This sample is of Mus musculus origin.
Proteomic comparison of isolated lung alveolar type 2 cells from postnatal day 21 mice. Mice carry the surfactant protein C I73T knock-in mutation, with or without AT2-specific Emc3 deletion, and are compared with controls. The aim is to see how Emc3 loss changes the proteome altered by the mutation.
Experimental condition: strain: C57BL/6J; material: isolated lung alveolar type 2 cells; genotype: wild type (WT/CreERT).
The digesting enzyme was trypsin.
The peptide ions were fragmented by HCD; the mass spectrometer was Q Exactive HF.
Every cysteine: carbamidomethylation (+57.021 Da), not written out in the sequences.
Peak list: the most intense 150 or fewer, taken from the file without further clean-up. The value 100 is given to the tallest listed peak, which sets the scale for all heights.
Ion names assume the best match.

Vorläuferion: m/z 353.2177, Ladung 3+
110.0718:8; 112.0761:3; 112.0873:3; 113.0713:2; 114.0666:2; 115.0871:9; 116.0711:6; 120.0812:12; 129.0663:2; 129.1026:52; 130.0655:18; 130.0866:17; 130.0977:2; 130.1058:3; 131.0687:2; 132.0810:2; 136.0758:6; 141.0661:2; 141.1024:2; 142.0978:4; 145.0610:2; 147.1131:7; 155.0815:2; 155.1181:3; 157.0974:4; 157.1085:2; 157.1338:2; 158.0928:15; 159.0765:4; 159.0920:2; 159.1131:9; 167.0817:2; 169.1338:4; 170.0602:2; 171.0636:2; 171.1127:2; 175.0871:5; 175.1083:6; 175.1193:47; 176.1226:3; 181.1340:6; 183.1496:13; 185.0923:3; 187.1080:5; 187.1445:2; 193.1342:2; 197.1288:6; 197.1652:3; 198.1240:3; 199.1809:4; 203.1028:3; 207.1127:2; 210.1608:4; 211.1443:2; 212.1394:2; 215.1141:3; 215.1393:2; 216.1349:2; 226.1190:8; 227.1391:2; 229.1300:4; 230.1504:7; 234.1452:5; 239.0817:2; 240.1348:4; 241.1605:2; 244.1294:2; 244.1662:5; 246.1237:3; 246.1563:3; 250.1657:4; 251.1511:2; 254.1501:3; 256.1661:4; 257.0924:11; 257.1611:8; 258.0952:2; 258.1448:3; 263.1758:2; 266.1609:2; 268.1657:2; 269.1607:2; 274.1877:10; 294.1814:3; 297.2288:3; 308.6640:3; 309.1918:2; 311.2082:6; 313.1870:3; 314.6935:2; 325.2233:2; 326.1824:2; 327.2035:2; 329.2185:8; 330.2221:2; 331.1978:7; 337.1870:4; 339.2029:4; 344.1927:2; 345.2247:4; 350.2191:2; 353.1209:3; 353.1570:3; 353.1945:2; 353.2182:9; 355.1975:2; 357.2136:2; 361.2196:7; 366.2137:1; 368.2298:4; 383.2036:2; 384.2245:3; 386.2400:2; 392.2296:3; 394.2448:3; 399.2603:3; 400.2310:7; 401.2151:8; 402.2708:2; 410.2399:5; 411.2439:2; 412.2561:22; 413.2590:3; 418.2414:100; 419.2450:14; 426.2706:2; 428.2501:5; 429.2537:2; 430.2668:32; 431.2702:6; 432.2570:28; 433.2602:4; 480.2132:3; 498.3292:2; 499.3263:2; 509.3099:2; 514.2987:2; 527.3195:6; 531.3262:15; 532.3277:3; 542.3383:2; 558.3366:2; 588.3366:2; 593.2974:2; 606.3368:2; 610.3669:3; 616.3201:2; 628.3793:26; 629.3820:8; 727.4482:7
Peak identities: 175.1193 (y1 +R), 274.1877 (y2 +V), 361.2196 (y3 +S), 418.2414 (y4 +G), 531.3262 (y5 +L), 628.3793 (y6 +P), 314.6935 (y6^2+), 727.4482 (y7 +V), 203.1028 (b2 +TT), 331.1978 (b3 +K), 430.2668 (b4 +V), 527.3195 (b5 +P), 157.1085 (y1-H2O), 158.0928 (y1-NH3), 257.1611 (y2-NH3), 344.1927 (y3-NH3), 400.2310 (y4-H2O), 401.2151 (y4-NH3), 514.2987 (y5-NH3), 610.3669 (y6-H2O), 185.0923 (b2-H2O), 313.1870 (b3-H2O), 157.0974 (b3-H2O^2+), 412.2561 (b4-H2O), 509.3099 (b5-H2O), 175.1083 (a2), 402.2708 (a4), 499.3263 (a5), 353.2182 (p^3+), 145.0610 (internal GS), 159.1131 (internal SV-CO), 169.1338 (internal VP-CO), 171.1127 (internal LG), 183.1496 (internal PL-CO), 187.1080 (internal SV), 197.1288 (internal VP), 211.1443 (internal PL), 212.1394 (internal TK-H2O), 226.1190 (internal GSV-H2O), 230.1504 (internal TK), 240.1348 (internal LGS-H2O), 244.1294 (internal GSV), 258.1448 (internal LGS), 268.1657 (internal PLG), 311.2082 (internal TKV-H2O), 325.2233 (internal KVP), 329.2185 (internal TKV), 355.1975 (internal PLGS), 357.2136 (internal LGSV), 426.2706 (internal TKVP), 112.0873 (R-NH3 immonium), 176.1226 (y1 M+1), 330.2221 (internal TKV M+1), 413.2590 (b4-H2O M+1), 419.2450 (y4 M+1), 431.2702 (b4 M+1), 532.3277 (y5 M+1), 629.3820 (y6 M+1)
Interpretation: TTKVPLGSVR - 0.99
Bonds covered: 8 of 9; Observed mass: 1056.631 Da; Residues the ladder does not order: none